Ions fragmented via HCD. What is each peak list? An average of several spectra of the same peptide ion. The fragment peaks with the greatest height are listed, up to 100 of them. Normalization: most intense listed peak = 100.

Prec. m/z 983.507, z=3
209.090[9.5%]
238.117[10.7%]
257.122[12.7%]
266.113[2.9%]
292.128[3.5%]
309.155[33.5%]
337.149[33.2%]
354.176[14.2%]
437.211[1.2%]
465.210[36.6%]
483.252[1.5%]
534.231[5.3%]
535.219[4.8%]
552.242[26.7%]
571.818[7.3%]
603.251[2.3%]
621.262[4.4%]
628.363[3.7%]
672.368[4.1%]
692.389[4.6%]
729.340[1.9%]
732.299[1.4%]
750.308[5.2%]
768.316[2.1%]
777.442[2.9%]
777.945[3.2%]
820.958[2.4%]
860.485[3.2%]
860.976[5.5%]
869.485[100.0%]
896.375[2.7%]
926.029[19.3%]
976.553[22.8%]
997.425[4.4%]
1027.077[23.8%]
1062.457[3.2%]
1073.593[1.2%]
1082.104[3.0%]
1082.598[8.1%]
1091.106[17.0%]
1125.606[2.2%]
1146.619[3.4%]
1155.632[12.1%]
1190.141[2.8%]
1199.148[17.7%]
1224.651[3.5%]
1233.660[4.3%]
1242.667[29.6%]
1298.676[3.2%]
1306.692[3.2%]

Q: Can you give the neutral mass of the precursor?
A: Neutral mass: 2947.499 Da; formula: (m/z − 1.00728) × 3.

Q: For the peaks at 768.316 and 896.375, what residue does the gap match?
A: The match is glutamine (Q): gap 128.059, residue mass 128.059.

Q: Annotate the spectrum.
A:
672.37 → y6
571.82 → y11 2+
628.36 → y12 2+ +I
692.39 → y13 2+ +Q
777.44 → y15 2+ +GL
820.96 → y16 2+ +S
869.49 → y17 2+ +P
926.03 → y18 2+ +L
976.55 → y19 2+ +T
1027.08 → y20 2+ +T
1091.11 → y21 2+ +Q
1155.63 → y22 2+ +E
1199.15 → y23 2+ +S
1242.67 → y24 2+ +S
1306.69 → y25 2+ +Q
209.09 → b2 +Q[Gln->pyro-Glu]P
266.11 → b3 +G
337.15 → b4 +A
465.21 → b5 +Q
552.24 → b6 +S
768.32 → b8 +SE
896.38 → b9 +Q
997.43 → b10 +T
1125.61 → y11-NH3
860.49 → y17-H2O 2+
860.98 → y17-NH3 2+
1082.10 → y21-H2O 2+
1082.60 → y21-NH3 2+
1146.62 → y22-H2O 2+
1190.14 → y23-H2O 2+
1233.66 → y24-H2O 2+
534.23 → b6-H2O
535.22 → b6-NH3
621.26 → b7-H2O
750.31 → b8-H2O
238.12 → a3
309.16 → a4
437.21 → a5
257.12 → internal GAQ
354.18 → internal PGAQ
483.25 → internal PSGLQ
777.95 → y15 2+ M+1

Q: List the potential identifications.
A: Q[Gln->pyro-Glu]PGAQSSEQTTLPSGLQIGTGVRPVATER
Posterior probability: 99%

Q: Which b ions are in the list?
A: b2, b3, b4, b5, b6, b8, b9 and b10.

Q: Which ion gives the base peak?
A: The signal at m/z 869.485 is annotated y17 2+: the last 17 residues (PSGLQIGTGVRPVATER), charge 2+.

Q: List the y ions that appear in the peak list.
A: y6, y11, y12, y13, y15, y16, y17, y18, y19, y20, y21, y22, y23, y24 and y25.

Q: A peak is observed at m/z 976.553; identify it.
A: The peak at m/z 976.553 is y19 2+: the last 19 residues (TLPSGLQIGTGVRPVATER), charge 2+.